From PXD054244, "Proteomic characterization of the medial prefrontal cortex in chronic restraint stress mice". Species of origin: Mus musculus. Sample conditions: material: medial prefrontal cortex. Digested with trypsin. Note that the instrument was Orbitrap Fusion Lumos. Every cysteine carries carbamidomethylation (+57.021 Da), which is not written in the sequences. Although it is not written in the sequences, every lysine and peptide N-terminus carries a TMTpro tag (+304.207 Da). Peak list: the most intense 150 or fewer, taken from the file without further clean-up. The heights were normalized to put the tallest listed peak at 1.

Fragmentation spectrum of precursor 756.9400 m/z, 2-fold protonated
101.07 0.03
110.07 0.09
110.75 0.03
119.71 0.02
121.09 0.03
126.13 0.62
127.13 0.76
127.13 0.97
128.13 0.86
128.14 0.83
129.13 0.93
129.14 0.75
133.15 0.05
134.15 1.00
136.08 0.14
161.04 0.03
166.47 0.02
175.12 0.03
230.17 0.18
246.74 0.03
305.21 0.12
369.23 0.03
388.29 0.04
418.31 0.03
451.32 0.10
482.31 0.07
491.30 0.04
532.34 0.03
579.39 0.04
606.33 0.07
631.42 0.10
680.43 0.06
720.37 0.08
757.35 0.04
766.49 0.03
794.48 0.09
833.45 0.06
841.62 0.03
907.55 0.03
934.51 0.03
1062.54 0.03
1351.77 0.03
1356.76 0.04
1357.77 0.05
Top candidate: WDNLTQK, probability 0.99
Modified residues: only the fixed ones
Molecular formula: C56[13C]14H111N13[15N]4O19
Calculated monoisotopic mass: 1511.8593 Da
Precursor mass error: +4.0 ppm
Backbone bonds with an ion: 6 of 6
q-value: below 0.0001
Protein: Dystrophin (Dmd, P11531)
Residues: 653-659
Organism: Mus musculus
Observed mass: 1511.865 Da
Stretches of unproven order: none
Explained peaks: immonium Q (101.07), reporter ion (126.13), reporter ion (127.13), reporter ion (127.13), reporter ion (128.13), reporter ion (128.14), reporter ion (129.13), reporter ion (129.14), reporter ion (133.15), reporter ion (134.15), cleaved tag (305.21), y1 (451.32), b1 (491.30), y2 (579.39), b2 (606.33), y3 (680.43), b3 (720.37), b4 (833.45), y5 (907.55), b5 (934.51), b6 (1062.54)